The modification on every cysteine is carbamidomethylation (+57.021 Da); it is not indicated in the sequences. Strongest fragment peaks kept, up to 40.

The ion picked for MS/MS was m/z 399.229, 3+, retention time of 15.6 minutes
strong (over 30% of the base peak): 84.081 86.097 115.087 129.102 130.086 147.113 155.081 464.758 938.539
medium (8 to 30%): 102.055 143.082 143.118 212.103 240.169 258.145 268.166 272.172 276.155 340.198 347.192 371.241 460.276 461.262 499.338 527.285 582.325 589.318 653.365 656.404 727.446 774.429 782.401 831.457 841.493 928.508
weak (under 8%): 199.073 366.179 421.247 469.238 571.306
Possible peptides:
#1 PGIPGGKEIAEK - 0.99
Bonds covered: 9 of 11 | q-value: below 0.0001 | Protein match: Malate dehydrogenase (SMACR_07106, A0A8S8ZPP0) | Precursor neutral mass: 1194.665 Da | Peptide ends: one end was not made by the enzyme
Assignments:
84.081 Imm-K-NH3
86.097 Imm-L/I
102.055 Imm-E
129.102 y1-H2O
130.086 y1-NH3
147.113 y1
155.081 b2
212.103 PGG internal
240.169 a3
258.145 y2-H2O
268.166 b3
276.155 y2
340.198 PGGK internal
347.192 y3
460.276 y4
464.758 y9^2
469.238 PGGKE internal
571.306 y5-H2O
582.325 PGGKEI internal
589.318 y5
774.429 y7
831.457 y8
928.508 y9

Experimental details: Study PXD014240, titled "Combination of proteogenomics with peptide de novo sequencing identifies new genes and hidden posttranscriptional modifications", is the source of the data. The sample analysed here came from Sordaria macrospora. Sample details: strain: R19027 (wild type); genotype: wild type; genome: PRJNA391581; material: mycelium; time: 7 days; medium: BMM liquid medium; method: trypsin digestion, pH 8. Protein cleavage by trypsin.